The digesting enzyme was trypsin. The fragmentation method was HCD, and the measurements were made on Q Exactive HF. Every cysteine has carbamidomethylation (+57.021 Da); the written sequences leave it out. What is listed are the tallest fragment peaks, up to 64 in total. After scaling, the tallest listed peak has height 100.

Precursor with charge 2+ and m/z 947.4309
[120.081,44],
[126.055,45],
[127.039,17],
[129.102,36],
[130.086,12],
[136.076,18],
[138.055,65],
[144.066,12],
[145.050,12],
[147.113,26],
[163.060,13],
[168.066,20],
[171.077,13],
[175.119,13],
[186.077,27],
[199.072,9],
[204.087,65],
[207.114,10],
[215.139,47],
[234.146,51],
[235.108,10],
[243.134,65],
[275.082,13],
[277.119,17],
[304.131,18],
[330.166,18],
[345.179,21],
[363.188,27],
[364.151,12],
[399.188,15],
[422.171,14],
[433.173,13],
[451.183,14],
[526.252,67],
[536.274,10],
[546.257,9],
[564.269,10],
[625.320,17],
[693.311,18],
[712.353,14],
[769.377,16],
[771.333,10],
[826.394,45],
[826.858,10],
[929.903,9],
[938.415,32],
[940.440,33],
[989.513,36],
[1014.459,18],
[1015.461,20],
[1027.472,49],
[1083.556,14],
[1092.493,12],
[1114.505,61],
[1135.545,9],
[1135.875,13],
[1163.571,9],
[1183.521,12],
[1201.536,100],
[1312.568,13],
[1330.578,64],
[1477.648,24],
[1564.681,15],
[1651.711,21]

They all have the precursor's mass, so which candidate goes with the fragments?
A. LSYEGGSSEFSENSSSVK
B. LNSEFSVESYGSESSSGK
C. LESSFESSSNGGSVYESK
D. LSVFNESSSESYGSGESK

LESSFESSSNGGSVYESK, choice C. b and y ion matches: 1 for A, 1 for B, 20 for C and 5 for D.

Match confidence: 0.99
Peak identities: 147.11 y1, 234.15 y2, 363.19 y3, 526.25 y4, 625.32 y5, 712.35 y6, 769.38 y7, 826.39 y8, 940.44 y9, 1027.47 y10, 1114.51 y11, 1201.54 y12, 1330.58 y13, 1477.65 y14, 1564.68 y15, 1651.71 y16, 243.13 b2, 330.17 b3, 564.27 b5, 693.31 b6, 129.10 y1-H2O, 130.09 y1-NH3, 345.18 y3-H2O, 1183.52 y12-H2O, 1312.57 y13-H2O, 399.19 b4-H2O, 546.26 b5-H2O, 215.14 a2, 536.27 a5, 938.42 precursor-H2O 2+, 207.11 int(SF-CO), 235.11 int(SF), 277.12 int(FE), 364.15 int(SFE), 451.18 int(ESSF), 120.08 F immonium, 136.08 Y immonium